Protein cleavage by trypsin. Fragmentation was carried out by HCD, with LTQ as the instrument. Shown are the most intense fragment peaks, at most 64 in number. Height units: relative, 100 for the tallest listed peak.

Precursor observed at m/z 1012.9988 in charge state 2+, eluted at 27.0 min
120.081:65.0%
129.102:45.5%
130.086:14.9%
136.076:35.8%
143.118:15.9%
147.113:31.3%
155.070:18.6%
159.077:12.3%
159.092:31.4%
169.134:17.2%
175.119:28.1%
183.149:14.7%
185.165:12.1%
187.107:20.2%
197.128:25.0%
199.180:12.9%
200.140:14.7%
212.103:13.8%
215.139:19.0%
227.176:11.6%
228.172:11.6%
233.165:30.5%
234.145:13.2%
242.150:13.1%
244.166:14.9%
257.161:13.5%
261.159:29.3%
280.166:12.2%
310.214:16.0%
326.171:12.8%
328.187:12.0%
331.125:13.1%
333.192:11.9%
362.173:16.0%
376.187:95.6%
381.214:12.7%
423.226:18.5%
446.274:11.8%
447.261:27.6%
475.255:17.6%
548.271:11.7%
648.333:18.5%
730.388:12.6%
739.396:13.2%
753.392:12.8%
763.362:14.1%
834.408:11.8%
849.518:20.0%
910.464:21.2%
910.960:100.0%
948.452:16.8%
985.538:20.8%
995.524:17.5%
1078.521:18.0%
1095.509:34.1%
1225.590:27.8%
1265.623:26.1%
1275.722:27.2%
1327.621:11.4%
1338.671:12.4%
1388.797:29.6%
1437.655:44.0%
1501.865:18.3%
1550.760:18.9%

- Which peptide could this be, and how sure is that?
  LFDVLGDGIFNADSDLWK
Probability: 0.99

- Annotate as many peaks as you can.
  - 120.08: F immonium
- 129.10: y1-18
- 130.09: y1-17
- 147.11: y1
- 159.09: W immonium
- 233.17: a2
- 261.16: b2
- 328.19: internal DVL
- 333.19: y2
- 362.17: internal FDV
- 376.19: b3
- 446.27: y3
- 447.26: a4
- 475.26: b4
- 648.33: y5
- 763.36: y6
- 834.41: y7
- 948.45: y8
- 1095.51: y9
- 1265.62: y11
- 1437.66: y13
- 1550.76: y14

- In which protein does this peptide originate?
  Alkane hydroxylase MAH1-like (C24_LOCUS20706, A0A5S9Y299), residues 108 to 125 (not unique: other genes encoding it, 3).